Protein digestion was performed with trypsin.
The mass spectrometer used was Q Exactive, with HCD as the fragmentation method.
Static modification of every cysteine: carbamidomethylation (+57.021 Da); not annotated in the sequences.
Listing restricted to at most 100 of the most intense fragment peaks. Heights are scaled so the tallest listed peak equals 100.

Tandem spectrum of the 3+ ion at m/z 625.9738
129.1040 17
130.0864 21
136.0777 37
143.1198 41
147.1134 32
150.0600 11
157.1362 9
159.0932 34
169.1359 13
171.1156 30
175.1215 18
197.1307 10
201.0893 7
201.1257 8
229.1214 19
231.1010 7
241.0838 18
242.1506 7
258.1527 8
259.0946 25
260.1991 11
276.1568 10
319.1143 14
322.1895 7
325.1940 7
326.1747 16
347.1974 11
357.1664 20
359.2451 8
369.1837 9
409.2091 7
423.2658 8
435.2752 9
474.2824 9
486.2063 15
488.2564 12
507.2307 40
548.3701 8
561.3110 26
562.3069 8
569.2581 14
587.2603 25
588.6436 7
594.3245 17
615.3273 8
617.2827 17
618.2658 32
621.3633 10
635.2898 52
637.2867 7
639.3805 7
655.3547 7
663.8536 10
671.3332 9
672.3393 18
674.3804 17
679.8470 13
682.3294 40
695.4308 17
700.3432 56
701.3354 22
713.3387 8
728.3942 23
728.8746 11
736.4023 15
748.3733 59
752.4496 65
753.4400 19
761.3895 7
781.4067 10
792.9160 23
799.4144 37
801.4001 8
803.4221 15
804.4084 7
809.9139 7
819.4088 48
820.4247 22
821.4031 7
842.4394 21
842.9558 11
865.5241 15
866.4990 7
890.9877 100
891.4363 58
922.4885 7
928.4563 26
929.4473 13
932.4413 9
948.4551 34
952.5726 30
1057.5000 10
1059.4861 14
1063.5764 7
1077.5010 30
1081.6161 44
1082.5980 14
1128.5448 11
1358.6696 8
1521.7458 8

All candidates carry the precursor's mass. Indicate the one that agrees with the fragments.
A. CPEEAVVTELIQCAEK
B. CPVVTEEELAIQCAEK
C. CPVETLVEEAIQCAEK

Which one? C, CPVETLVEEAIQCAEK. Compare the matched b and y ions: 8 for A, 10 for B and 17 for C.

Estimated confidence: 99%
Interpreted peaks: 147.1134 [y1+], 276.1568 [y2+], 347.1974 [y3+], 507.2307 [y4+], 635.2898 [y5+], 748.3733 [y6+], 819.4088 [y7+], 948.4551 [y8+], 1077.5010 [y9+], 809.9139 [y14++], 357.1664 [b3+], 486.2063 [b4+], 587.2603 [b5+], 700.3432 [b6+], 799.4144 [b7+], 928.4563 [b8+], 1057.5000 [b9+], 1128.5448 [b10+], 129.1040 [y1-H2O+], 130.0864 [y1-NH3+], 258.1527 [y2-H2O+], 617.2827 [y5-H2O+], 618.2658 [y5-NH3+], 801.4001 [y7-H2O+], 1059.4861 [y9-H2O+], 682.3294 [b6-H2O+], 781.4067 [b7-H2O+], 326.1747 [int. PVE], 639.3805 [int. PVETLV]